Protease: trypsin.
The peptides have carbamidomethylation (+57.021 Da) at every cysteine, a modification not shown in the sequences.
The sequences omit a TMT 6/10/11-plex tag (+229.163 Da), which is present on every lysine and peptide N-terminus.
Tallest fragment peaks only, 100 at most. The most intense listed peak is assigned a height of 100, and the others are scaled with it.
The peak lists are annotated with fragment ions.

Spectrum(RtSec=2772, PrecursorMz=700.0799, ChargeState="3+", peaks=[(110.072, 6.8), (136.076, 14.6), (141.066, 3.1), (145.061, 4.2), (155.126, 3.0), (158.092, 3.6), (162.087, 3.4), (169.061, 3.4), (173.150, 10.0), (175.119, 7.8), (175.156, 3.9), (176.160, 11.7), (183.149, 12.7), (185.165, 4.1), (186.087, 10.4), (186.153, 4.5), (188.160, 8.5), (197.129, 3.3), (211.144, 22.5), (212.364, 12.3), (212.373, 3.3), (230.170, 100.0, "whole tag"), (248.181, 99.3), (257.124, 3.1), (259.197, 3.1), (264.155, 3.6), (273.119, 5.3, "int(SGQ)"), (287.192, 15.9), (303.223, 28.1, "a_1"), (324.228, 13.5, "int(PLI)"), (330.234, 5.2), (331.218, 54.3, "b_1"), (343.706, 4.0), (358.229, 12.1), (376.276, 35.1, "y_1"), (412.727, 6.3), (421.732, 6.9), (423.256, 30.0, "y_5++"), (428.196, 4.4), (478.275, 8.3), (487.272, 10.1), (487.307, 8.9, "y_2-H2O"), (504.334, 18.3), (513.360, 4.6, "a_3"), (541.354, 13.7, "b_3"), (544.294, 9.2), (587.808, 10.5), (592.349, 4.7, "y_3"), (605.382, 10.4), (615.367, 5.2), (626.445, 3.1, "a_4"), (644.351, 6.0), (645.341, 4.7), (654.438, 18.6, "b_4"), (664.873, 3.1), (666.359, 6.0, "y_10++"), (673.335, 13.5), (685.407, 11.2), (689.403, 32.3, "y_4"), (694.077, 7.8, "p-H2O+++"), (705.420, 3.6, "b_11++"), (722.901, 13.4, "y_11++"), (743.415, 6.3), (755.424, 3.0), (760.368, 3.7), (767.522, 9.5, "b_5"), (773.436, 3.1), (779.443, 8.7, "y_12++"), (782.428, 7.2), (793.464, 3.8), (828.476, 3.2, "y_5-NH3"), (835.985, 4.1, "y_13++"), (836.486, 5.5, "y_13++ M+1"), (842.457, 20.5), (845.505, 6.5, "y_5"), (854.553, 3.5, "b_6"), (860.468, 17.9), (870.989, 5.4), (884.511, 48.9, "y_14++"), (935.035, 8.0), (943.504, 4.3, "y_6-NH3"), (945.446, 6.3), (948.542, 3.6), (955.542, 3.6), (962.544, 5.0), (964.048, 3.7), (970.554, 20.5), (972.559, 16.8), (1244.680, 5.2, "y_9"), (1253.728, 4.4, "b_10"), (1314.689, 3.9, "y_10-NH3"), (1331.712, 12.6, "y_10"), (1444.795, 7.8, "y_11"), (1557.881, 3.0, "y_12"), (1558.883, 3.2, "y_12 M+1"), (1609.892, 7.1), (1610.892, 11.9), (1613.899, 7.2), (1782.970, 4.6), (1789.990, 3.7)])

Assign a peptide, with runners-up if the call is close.
* TPLIISGQVDRPSEK, probability 0.99

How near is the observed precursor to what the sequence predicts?
Compared with the calculated m/z (700.0806), the error amounts to -1.0 ppm.

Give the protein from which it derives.
Protein translocase subunit SecA (secA, Q55357), residues 225 to 239.

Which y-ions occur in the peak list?
y1, y3, y4, y5, y9, y10, y11, y12, y13 and y14.

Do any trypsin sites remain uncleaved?
The peptide contains none.